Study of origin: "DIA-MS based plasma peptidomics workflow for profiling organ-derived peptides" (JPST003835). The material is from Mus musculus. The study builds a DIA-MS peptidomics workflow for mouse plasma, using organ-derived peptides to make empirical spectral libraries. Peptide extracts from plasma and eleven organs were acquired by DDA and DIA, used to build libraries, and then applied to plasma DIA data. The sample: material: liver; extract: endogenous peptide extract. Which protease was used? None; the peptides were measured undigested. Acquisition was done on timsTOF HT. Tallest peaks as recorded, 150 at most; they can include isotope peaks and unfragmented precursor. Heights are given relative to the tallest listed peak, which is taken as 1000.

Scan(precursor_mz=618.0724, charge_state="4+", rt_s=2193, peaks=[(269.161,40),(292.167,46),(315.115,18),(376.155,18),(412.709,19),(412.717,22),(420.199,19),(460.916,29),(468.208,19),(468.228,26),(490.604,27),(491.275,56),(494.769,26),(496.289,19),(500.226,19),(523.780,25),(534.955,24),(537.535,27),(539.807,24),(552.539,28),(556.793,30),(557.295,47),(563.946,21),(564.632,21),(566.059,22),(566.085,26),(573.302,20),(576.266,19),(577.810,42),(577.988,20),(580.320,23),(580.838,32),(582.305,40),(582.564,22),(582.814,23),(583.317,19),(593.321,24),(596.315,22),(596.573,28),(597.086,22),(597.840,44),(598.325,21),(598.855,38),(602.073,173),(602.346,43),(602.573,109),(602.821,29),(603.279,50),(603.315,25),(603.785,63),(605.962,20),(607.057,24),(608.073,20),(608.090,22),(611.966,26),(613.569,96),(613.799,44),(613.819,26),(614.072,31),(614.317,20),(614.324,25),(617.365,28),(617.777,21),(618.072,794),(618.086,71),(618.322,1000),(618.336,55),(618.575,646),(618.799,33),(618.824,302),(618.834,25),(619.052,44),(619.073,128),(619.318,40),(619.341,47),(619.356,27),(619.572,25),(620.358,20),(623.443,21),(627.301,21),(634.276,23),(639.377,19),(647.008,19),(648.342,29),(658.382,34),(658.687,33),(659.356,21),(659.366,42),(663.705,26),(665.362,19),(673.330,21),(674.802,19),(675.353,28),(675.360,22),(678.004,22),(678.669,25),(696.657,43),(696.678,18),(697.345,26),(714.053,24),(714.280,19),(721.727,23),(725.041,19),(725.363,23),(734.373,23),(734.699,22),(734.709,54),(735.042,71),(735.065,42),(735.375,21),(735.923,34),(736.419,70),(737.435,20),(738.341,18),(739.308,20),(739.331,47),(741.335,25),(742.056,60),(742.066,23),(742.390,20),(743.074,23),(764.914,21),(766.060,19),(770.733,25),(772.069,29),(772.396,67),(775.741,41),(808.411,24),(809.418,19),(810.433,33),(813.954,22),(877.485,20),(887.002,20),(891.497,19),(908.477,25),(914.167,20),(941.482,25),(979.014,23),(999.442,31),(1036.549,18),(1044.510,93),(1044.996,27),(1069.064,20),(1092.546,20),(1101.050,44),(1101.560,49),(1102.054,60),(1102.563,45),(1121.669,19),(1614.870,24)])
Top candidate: SGTSYKDLM(ox)PHDLARAALSGLLH
Estimated confidence: 0.90
Other possibilities: nothing close
Molecular formula: C107H173N31O34S
Calculated mass: 2468.2482 Da
Error: +5.0 ppm
Explained intensity: 56%
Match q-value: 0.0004
Precursor neutral mass: 2468.260 Da
Order not shown by the fragments: K6-D7, L8-M9, P10-D12, L13-A17, L18-G20
Fragment matches: 269.161 -> y2, 376.155 -> internal-DLM(ox), 496.289 -> y10-NH3^2, 500.226 -> b9^2, 556.793 -> y20^4, 596.315 -> y22^4, 602.073 -> p-CH4SO^4, 613.569 -> p-H2O^4, 613.819 -> p-NH3^4, 614.072 -> p-NH3^4 isotope, 614.317 -> p-NH3^4 2nd isotope, 614.324 -> p-NH3^4 2nd isotope, 618.072 -> p^4, 618.322 -> p^4 isotope, 618.575 -> p^4 2nd isotope, 618.824 -> p^4 3rd isotope, 639.377 -> y6, 658.687 -> y18^3, 674.802 -> b12^2, 696.678 -> b20^3, 734.373 -> b21^3, 734.709 -> b21^3 isotope, 735.042 -> b21^3 2nd isotope, 735.375 -> b21^3 3rd isotope, 735.923 -> y14^2, 739.331 -> b7, 742.056 -> y20^3, 742.390 -> y20^3 isotope, 772.069 -> b22^3, 775.741 -> y21^3, 979.014 -> y18-NH3^2, 999.442 -> b9, 1044.510 -> b20^2, 1069.064 -> y19^2, 1092.546 -> b21-NH3^2, 1101.050 -> b21^2, 1101.560 -> b21^2 isotope, 1102.054 -> b21^2 2nd isotope, 1102.563 -> b21^2 3rd isotope, 1121.669 -> y11